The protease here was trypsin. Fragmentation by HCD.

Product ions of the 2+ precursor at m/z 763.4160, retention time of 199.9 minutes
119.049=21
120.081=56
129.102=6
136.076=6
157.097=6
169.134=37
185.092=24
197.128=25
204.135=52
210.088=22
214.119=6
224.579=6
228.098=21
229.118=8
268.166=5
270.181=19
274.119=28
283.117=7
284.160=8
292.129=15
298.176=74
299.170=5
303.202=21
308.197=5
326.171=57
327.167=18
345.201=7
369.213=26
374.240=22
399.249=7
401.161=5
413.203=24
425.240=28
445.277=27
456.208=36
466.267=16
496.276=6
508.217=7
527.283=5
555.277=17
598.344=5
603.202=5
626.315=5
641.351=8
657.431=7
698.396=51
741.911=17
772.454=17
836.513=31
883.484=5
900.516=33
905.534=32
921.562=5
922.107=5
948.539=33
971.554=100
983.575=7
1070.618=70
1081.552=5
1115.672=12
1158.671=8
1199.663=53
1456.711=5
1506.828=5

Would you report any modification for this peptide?
Affirmative: carbamylation on the N-terminus.

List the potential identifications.
* [Carbamyl]-SPVEVAQDVLAAVGK (confidence 99%)

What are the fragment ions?
y1-H2O at 129.102, VG internal at 157.097, PV-CO internal at 169.134, PV internal at 197.128, y2 at 204.135, b2-H2O at 210.088, b2 at 228.098, VE internal at 229.118, a3 at 299.170, y3 at 303.202, PVE internal at 326.171, b3 at 327.167, y4 at 374.240, PVEV internal at 425.240, y5 at 445.277, b4 at 456.208, PVEVA internal at 496.276, a5 at 527.283, b5 at 555.277, b6 at 626.315, y13-NH3++ at 641.351, y7 at 657.431, y14++ at 698.396, y8 at 772.454, y9-NH3 at 883.484, y9 at 900.516, y10 at 971.554, y11 at 1070.618, b10 at 1081.552, y12 at 1199.663